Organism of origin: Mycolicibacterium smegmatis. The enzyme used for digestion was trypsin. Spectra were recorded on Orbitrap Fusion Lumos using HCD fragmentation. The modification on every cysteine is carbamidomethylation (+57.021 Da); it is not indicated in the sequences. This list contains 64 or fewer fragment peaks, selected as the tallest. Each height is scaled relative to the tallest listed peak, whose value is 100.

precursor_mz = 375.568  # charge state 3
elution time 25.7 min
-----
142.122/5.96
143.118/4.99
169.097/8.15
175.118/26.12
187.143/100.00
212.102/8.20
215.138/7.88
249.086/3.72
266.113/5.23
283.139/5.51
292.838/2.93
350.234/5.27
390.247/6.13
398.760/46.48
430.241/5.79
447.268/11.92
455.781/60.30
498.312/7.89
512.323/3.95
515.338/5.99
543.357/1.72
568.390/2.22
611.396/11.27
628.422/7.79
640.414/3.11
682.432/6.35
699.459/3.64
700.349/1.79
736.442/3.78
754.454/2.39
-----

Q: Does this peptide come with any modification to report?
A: No, none.

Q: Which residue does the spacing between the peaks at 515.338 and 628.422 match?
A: The gap is 113.084, which matches leucine or isoleucine (L/I), residue mass 113.084.

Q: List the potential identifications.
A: TINPALALRR (99%)

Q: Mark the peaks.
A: y1 = 175.118 | y4 = 515.338 | y5 = 628.422 | y6 = 699.459 | y6^2 = 350.234 | y7^2 = 398.760 | y8^2 = 455.781 | y9^2 = 512.323 | b2 = 215.138 | y4-NH3 = 498.312 | y5-NH3 = 611.396 | y6-NH3 = 682.432 | y7-NH3^2 = 390.247 | y8-NH3^2 = 447.268 | a2 = 187.143 | internal-PA = 169.097 | internal-NP = 212.102 | internal-NPA = 283.139

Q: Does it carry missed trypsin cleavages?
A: 1; cleavage was missed after R9.